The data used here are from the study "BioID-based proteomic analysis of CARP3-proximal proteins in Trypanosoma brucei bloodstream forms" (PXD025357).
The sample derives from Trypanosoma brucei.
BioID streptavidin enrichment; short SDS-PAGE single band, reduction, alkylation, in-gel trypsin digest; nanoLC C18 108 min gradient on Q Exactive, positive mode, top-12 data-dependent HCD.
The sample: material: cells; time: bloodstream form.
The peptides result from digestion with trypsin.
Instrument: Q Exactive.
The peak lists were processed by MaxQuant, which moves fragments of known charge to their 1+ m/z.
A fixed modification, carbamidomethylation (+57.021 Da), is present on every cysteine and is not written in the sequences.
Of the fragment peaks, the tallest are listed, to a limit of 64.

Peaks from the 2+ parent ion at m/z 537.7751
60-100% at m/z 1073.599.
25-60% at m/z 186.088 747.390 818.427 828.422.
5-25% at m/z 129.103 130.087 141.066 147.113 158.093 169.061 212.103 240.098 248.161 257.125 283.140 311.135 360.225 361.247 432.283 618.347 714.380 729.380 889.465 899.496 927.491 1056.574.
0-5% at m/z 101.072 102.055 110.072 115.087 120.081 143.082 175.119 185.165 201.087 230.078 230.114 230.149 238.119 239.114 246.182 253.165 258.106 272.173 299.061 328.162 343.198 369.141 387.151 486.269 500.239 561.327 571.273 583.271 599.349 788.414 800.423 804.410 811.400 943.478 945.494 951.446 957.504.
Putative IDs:
1. ANAAEGEALTK	99%
Monoisotopic mass: 1073.5353 Da | Mass error: +0.3 ppm | Precursor neutral mass: 1073.536 Da | Stretches of unproven order: A1-N2
Fragment matches: 102.06 E immonium, 115.09 int. AA-CO, 129.10 y1-H2O, 130.09 y1-NH3, 143.08 int. AA, 147.11 y1, 158.09 a2, 169.06 b2-NH3, 186.09 b2, 201.09 int. AE, 230.15 y2-H2O, 239.11 b3-H2O, 240.10 b3-NH3, 248.16 y2, 257.13 b3, 311.14 b4-NH3, 328.16 b4, 361.25 y3, 387.15 int. AEGE, 432.28 y4, 561.33 y5, 618.35 y6, 729.38 y7-H2O, 747.39 y7, 800.42 y8-H2O, 818.43 y8, 889.47 y9